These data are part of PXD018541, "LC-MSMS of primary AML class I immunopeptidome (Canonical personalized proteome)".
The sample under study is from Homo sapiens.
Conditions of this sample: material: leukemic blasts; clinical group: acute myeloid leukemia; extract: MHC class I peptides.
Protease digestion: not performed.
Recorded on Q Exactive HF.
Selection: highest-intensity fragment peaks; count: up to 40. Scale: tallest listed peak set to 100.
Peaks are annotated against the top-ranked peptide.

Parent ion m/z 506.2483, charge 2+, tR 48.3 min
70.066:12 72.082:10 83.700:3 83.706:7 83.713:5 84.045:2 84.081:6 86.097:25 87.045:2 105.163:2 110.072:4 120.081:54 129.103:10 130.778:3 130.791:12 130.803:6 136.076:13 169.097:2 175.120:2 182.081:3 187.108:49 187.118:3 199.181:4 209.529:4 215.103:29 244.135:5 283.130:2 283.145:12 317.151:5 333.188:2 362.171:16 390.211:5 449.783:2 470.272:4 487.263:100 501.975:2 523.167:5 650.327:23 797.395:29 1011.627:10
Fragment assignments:
70.066: imm. P
72.082: imm. V
120.081: imm. F
136.076: imm. Y
175.120: y1
187.108: a2
215.103: b2
244.135: y5++
317.151: y6-NH3++
333.188: y3
362.171: b3
390.211: y4
487.263: y5
650.327: y6
797.395: y7
Assignment: DVFYPGTGR, 99%
Mods: none; Chemical formula: C46H66N12O14; Calculated mass: 1010.4821 Da; Precursor error: -0.1 ppm; Matched intensity: 71%; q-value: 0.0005; Source protein: Nuclear factor 1 X-type (NFIX, Q14938); Taxon: Homo sapiens; Measured neutral mass: 1010.482 Da; Order not fixed by the main ion series: D1-V2, T7-G8